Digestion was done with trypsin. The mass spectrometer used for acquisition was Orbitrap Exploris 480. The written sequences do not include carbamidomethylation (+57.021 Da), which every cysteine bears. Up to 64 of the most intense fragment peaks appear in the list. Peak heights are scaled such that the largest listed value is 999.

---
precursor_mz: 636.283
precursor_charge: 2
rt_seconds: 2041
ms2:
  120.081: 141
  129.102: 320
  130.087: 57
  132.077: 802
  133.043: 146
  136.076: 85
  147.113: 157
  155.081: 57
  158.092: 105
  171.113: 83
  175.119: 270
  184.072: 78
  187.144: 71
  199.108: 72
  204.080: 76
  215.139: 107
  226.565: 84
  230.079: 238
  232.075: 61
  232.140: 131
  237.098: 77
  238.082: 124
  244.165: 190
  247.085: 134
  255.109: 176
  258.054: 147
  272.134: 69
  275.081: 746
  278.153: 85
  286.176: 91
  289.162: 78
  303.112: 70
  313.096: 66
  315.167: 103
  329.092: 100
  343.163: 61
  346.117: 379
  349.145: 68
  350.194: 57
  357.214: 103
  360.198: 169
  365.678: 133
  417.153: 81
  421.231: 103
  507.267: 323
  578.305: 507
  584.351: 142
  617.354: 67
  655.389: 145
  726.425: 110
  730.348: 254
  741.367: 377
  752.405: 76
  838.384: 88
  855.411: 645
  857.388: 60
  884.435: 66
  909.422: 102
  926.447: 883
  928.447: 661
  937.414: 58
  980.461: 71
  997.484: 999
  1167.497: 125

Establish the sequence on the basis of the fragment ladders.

Precursor m/z = 636.283, charge = 2+, neutral mass = 1270.551 Da.

The y ions, taken from the C-terminus, build up from water plus a proton (19.018):
y1 175.119: +156.101 = R
y2 289.162: +114.043 = N
y3 360.198: +71.036 = A
y4 507.267: +147.069 = F
y5 578.305: +71.038 = A
y6 741.367: +163.062 = Y
y7 855.411: +114.044 = N
y8 926.447: +71.036 = A
y9 997.484: +71.037 = A
Interval from the last y ion to the full peptide (MH+): 274.07 = a gap that may be C(+57.02) + N (this step gives no order)

b-ion ladder, read starting at the N-terminus, from a single proton (1.007):
b2 275.081: +274.074 = a gap that may be C(+57.02) + N (this step gives no order)
b3 346.117: +71.036 = A
b4 417.153: +71.036 = A

Reading, N- to C-terminus: [gap 274.074]AANYAFANR (unresolved stretches are given as masses).

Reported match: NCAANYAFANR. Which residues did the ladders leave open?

274.074: NC[+57.0215], 274.074 by calculation
Total: 1270.551 Da calculated, 1270.551 Da from the precursor.

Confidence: firm
Explained peaks:
175.119 → y1 +R
289.162 → y2 +N
360.198 → y3 +A
507.267 → y4 +F
578.305 → y5 +A
741.367 → y6 +Y
855.411 → y7 +N
926.447 → y8 +A
997.484 → y9 +A
275.081 → b2 +NC
346.117 → b3 +A
417.153 → b4 +A
158.092 → y1-NH3
272.134 → y2-NH3
838.384 → y7-NH3
909.422 → y8-NH3
980.461 → y9-NH3
258.054 → b2-NH3
329.092 → b3-NH3
247.085 → a2
204.080 → int CA-CO
232.075 → int CA
303.112 → int CAA
120.081 → imm. F
133.043 → imm. C(cam)
136.076 → imm. Y